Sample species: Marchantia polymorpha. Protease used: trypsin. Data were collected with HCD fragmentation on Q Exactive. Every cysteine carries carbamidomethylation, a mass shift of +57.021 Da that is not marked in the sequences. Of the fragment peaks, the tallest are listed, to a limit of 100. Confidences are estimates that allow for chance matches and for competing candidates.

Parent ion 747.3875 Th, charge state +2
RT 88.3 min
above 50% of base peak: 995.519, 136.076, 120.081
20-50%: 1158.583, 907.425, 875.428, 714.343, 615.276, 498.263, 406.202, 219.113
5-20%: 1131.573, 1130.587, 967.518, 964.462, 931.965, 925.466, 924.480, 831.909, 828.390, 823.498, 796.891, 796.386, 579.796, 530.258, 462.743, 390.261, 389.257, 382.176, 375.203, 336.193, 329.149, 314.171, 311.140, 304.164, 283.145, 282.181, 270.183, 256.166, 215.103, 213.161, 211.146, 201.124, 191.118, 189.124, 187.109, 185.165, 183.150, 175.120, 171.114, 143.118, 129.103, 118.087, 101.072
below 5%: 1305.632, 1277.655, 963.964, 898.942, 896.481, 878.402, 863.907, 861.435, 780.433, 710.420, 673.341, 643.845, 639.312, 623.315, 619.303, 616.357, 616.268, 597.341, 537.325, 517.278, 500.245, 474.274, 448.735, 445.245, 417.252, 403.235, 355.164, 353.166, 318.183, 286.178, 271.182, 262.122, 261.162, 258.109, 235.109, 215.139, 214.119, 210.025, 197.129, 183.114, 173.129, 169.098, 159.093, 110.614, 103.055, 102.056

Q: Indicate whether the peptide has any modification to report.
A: No, none to report.

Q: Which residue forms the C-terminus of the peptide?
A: V = valine.

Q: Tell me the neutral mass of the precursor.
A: The neutral mass is 1492.760 Da, from (m/z − 1.00728) × 2.

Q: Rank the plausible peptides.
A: IRDDDVPLAYFAV
Reliability: almost certain

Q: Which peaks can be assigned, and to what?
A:
118.09 y1
120.08 imm. F
136.08 imm. Y
171.11 y2-H2O
183.15 int(PL-CO)
187.11 int(DV-CO)
189.12 y2
191.12 int(FA-CO)
197.13 int(VP)
211.15 int(PL)
215.10 int(DV)
219.11 int(FA)
235.11 int(AY)
282.18 int(PLA)
283.15 int(YF-CO)
311.14 int(YF)
318.18 y3-H2O
336.19 y3
382.18 int(AYF)
406.20 b7(2+)
445.25 int(PLAY)
462.74 b8(2+)
498.26 b9(2+)
500.25 b4
579.80 b10(2+)
615.28 b5
714.34 b6
780.43 y7
896.48 a8
924.48 b8
967.52 a9
995.52 b9
1130.59 a10
1158.58 b10

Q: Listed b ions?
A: b4, b5, b6, b7, b8, b9 and b10.

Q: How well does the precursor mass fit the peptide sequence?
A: Theory gives m/z 747.3854; the error is then +2.8 ppm.

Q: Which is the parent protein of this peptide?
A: mitochondrial processing peptidase (AXG93_3873s1270, A0A176VI01), residues 289 to 301.

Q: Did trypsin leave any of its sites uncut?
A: Total missed: 1 (after R2).